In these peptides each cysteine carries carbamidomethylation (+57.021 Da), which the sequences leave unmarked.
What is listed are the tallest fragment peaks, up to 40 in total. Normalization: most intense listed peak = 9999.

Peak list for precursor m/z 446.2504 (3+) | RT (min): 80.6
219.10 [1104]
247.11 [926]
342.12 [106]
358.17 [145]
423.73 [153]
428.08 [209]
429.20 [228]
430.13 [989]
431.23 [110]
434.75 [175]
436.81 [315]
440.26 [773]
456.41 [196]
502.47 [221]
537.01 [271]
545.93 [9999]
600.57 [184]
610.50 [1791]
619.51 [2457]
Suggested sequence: VFSDYLRPAIR, good
PTMs: none
Elemental formula: C62H97N17O16
Monoisotopic mass: 1335.7299 Da
Mass error: -0.4 ppm
Intensity explained: 86%
Bonds covered: 3 of 10
Protein: Transketolase (tkt, P45694)
Location: 436-446
Protein's organism: Bacillus subtilis
Neutral mass: 1335.729 Da
Termini: one end was not made by the enzyme
What each peak is:
219.10 [1104] <a2>
247.11 [926] <b2>
342.12 [106] <?>
358.17 [145] <?>
423.73 [153] <?>
428.08 [209] <?>
429.20 [228] <?>
430.13 [989] <?>
431.23 [110] <?>
434.75 [175] <?>
436.81 [315] <?>
440.26 [773] <precursor-H2O 3+>
456.41 [196] <?>
502.47 [221] <y8 2+>
537.01 [271] <y9-H2O 2+>
545.93 [9999] <y9 2+>
600.57 [184] <?>
610.50 [1791] <y10-H2O 2+>
619.51 [2457] <y10 2+>

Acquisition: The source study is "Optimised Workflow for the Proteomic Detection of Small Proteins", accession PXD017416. The sample was taken from Bacillus subtilis subsp. subtilis str. 168. Sample details: strain: 168 trp+; material: cells; extract: trypsin digest; method: LTQ Orbitrap Elite, CID. Proteins were subjected to digestion with trypsin. The data were collected using CID fragmentation. The fragment scans are low resolution (about ±0.5 m/z).